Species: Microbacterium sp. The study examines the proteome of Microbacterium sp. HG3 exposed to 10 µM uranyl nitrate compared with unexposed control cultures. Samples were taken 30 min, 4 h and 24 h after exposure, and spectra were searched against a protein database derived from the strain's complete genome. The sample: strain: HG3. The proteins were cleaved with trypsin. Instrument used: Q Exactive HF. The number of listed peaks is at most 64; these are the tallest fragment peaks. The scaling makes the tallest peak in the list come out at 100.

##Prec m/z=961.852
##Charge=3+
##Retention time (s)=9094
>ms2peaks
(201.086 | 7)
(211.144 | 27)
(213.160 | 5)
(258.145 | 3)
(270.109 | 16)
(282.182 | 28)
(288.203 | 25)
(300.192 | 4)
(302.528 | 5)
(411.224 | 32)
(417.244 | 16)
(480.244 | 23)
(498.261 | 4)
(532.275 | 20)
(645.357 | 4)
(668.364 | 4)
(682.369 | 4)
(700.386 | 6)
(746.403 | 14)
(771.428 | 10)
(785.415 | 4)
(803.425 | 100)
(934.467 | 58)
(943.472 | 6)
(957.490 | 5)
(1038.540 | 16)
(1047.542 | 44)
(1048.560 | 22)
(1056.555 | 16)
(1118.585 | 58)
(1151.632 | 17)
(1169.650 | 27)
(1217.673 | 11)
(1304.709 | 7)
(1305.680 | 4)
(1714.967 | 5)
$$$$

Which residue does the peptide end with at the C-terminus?
Arginine [R].

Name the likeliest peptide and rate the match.
LVSEGTLAGDILPIAESVAIMGTLDEIR, almost certain

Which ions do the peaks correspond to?
803.425 y7, 934.467 y8, 1118.585 y10, 1047.542 y9, 411.224 b4-H2O, 282.182 b3-H2O, 211.144 LP internal, 1169.650 b12, 288.203 y2, 1048.560 y20-NH3++, 532.275 y4, 1151.632 b12-H2O, 1056.555 b11, 417.244 y3, 1038.540 b11-H2O, 746.403 y6, 1217.673 y11, 771.428 b8, 1304.709 y12, 201.086 AE internal, 943.472 b10, 700.386 b7, 213.160 b2, 645.357 y5, 300.192 b3, 682.369 b7-H2O, 785.415 y7-H2O, 258.145 SVA internal